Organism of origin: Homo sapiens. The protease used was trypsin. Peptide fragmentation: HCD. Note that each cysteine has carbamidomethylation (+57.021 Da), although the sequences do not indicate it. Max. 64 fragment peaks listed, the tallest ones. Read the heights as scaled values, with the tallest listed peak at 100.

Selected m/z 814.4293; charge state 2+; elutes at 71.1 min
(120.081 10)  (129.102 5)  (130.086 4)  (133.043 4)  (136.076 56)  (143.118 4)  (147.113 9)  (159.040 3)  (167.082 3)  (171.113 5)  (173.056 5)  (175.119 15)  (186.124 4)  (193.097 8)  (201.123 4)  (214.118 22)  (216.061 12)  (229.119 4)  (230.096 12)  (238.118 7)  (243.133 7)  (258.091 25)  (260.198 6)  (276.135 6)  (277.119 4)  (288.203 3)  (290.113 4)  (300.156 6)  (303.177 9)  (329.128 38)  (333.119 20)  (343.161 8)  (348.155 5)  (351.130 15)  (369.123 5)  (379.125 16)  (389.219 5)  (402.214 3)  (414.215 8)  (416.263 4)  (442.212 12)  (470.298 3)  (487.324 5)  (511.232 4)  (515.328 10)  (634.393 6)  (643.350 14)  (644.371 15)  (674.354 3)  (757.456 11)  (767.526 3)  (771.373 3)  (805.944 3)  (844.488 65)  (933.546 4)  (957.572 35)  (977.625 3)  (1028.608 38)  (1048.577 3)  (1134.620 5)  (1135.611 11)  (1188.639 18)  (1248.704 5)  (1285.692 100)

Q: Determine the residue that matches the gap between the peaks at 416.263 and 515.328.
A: The gap amounts to 99.065; the matching residue is valine (V) at residue mass 99.068.

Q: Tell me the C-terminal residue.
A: R, arginine.

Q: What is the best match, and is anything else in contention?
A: (carb)-GLEPCAISIEVLGAR (prob. 0.99)

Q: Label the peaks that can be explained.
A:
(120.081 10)[none]  (129.102 5)[none]  (130.086 4)[none]  (133.043 4)[imm(C(cam))]  (136.076 56)[none]  (143.118 4)[int(LG-CO)]  (147.113 9)[none]  (159.040 3)[none]  (167.082 3)[none]  (171.113 5)[int(LG)]  (173.056 5)[none]  (175.119 15)[y1]  (186.124 4)[a2]  (193.097 8)[none]  (201.123 4)[int(IS)]  (214.118 22)[b2]  (216.061 12)[none]  (229.119 4)[int(EV)]  (230.096 12)[int(PC-CO)]  (238.118 7)[none]  (243.133 7)[int(LE)]  (258.091 25)[int(PC)]  (260.198 6)[none]  (276.135 6)[none]  (277.119 4)[none]  (288.203 3)[none]  (290.113 4)[none]  (300.156 6)[none]  (303.177 9)[y3]  (329.128 38)[int(PCA)]  (333.119 20)[none]  (343.161 8)[b3]  (348.155 5)[none]  (351.130 15)[none]  (369.123 5)[none]  (379.125 16)[none]  (389.219 5)[none]  (402.214 3)[none]  (414.215 8)[none]  (416.263 4)[y4]  (442.212 12)[int(PCAI)]  (470.298 3)[none]  (487.324 5)[none]  (511.232 4)[none]  (515.328 10)[y5]  (634.393 6)[none]  (643.350 14)[y12++]  (644.371 15)[y6]  (674.354 3)[none]  (757.456 11)[y7]  (767.526 3)[none]  (771.373 3)[none]  (805.944 3)[none]  (844.488 65)[y8]  (933.546 4)[none]  (957.572 35)[y9]  (977.625 3)[none]  (1028.608 38)[y10]  (1048.577 3)[none]  (1134.620 5)[none]  (1135.611 11)[none]  (1188.639 18)[y11]  (1248.704 5)[none]  (1285.692 100)[y12]

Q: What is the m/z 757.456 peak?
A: That peak, m/z 757.456, is y7: the last 7 residues (IEVLGAR), charge 1+.

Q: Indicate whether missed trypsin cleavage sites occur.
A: Zero.